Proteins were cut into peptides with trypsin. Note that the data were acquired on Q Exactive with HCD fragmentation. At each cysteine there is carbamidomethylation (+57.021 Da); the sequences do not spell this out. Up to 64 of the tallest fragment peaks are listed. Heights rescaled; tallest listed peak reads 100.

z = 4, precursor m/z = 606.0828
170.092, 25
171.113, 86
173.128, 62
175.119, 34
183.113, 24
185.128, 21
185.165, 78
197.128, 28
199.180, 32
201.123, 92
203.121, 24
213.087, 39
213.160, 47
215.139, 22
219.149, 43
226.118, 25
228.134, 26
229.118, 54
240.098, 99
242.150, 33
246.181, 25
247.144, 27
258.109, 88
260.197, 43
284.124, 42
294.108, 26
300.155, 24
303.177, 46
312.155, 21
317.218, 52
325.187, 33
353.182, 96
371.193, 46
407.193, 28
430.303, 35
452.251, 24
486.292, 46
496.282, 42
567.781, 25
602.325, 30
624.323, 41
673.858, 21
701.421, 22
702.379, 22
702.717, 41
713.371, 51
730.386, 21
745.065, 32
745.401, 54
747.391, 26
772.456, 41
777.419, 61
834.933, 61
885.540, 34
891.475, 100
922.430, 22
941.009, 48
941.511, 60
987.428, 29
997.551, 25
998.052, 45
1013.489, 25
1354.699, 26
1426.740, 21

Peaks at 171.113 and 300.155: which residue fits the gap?
The step is 129.042; glutamate (E) has residue mass 129.043 and matches it.

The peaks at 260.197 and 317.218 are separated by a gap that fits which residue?
The residue mass of glycine (G) is 57.021, which matches the gap of 57.021.

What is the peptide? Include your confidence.
AVEQLVLDKASFEFREELGIK, 99%

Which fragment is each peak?
y(15)^2	891.475
int EQL-H2O	353.182
b(2)	171.113
y(13)^2	777.419
y(14)^2	834.933
y(16)^2 iso1	941.511
y(3)	317.218
y(12)^2	713.371
y(16)^2	941.009
int EQL	371.193
y(17)^2 iso1	998.052
y(2)	260.197
y(8)^2	496.282
y(4)	430.303
y(11)	1354.699
y(17)^2	997.551
b(3)	300.155

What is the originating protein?
Argininosuccinate synthase (argG, B6EMN8), residues 292 to 312.